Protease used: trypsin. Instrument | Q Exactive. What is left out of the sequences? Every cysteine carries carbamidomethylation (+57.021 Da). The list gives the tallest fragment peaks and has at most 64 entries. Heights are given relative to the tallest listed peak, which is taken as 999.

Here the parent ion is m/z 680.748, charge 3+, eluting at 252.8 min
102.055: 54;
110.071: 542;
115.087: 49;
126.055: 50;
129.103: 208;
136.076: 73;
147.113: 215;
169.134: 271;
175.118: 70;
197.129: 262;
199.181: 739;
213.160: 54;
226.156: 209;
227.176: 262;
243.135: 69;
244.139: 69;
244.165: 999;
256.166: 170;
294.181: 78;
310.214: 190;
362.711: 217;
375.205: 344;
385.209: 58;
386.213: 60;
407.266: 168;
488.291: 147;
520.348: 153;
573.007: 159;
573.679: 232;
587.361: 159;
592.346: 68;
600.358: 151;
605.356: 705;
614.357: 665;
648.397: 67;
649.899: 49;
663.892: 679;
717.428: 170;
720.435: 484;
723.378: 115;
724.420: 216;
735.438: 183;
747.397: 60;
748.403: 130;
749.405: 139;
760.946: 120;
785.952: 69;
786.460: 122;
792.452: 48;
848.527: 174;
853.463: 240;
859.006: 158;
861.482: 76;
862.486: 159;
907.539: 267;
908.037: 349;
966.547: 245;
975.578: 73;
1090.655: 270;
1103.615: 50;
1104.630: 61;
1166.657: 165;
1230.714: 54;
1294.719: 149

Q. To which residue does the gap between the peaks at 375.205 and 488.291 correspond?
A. The distance between the peaks is 113.086, which fits the residue mass of leucine or isoleucine (L/I), 113.084.

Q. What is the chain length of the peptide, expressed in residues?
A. Peptide length = 18 residues.

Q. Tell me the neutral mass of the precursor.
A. 2039.222 Da [(m/z − 1.00728) × 3].

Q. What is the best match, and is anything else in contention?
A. LLPPIVLQSILEHVIMPK
Probability: 0.95
Alternatives: none

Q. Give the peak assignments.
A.
147.113: y(1)
244.165: y(2)
375.205: y(3)
488.291: y(4)
587.361: y(5)
294.181: y(5)(2+)
724.420: y(6)
362.711: y(6)(2+)
853.463: y(7)
966.547: y(8)
1166.657: y(10)
1294.719: y(11)
859.006: y(15)(2+)
573.007: y(15)(3+)
907.539: y(16)(2+)
605.356: y(16)(3+)
227.176: b(2)
129.103: y(1)-H2O
226.156: y(2)-H2O
199.181: a(2)
310.214: int PIV
407.266: int PPIV
520.348: int PPIVL
102.055: imm. E
110.071: imm. H
908.037: y(16)(2+) iso1